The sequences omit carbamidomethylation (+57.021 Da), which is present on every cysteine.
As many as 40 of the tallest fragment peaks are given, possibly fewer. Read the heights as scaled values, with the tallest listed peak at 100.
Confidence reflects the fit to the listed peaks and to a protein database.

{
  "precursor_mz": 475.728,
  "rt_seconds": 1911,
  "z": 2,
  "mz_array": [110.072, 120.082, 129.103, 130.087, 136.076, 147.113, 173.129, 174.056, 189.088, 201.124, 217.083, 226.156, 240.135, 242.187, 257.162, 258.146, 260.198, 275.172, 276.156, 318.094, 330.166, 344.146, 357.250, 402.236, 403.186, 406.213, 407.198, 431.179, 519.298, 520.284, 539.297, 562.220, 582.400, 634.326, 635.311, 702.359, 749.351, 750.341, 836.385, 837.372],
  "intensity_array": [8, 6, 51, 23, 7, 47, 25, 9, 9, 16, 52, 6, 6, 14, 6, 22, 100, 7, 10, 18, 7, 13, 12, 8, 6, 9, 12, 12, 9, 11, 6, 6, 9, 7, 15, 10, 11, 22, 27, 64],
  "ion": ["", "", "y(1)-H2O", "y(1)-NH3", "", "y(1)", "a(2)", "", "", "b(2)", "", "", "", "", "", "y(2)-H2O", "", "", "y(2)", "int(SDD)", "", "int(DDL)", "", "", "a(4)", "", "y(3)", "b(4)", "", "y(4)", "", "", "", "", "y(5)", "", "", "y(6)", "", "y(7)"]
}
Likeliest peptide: ISDDLMQ[Deamidated]K, 98%
Mods: deamidation on Q7
Monoisotopic mass: 949.4426 Da
Cleavages seen: 7 of 7
Source protein: 26S proteasome non-ATPase regulatory subunit 3 (PSMD3, O43242)
Protein positions: 187-194
Taxon: Homo sapiens
Measured neutral mass: 949.441 Da

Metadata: Organism of origin: Homo sapiens. For digestion, trypsin was used. The fragmentation method was HCD.